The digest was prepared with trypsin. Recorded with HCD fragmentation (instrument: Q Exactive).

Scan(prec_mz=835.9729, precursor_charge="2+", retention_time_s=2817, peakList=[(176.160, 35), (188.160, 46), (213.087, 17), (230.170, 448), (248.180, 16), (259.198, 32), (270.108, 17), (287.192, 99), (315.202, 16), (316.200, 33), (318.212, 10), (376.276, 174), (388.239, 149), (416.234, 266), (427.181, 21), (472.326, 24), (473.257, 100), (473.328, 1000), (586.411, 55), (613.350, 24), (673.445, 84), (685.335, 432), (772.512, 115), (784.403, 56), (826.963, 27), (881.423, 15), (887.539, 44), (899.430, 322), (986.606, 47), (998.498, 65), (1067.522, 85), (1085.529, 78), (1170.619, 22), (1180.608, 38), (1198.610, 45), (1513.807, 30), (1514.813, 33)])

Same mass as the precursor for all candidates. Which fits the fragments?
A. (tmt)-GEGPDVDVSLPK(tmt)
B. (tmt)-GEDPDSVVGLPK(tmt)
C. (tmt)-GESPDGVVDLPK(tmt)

Answer: A, (tmt)-GEGPDVDVSLPK(tmt).

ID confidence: 0.99
Assigned peaks:
- 213.087: internal PD
- 230.170: intact tag
- 259.198: a1
- 270.108: internal GPD
- 287.192: b1
- 376.276: y1
- 388.239: a2
- 416.234: b2
- 427.181: internal PDVD
- 473.257: b3
- 473.328: y2
- 586.411: y3
- 673.445: y4
- 685.335: b5
- 772.512: y5
- 784.403: b6
- 826.963: parent-18^2+
- 881.423: b7-18
- 887.539: y6
- 899.430: b7
- 986.606: y7
- 998.498: b8
- 1067.522: b9-18
- 1085.529: b9
- 1170.619: a10
- 1180.608: b10-18
- 1198.610: b10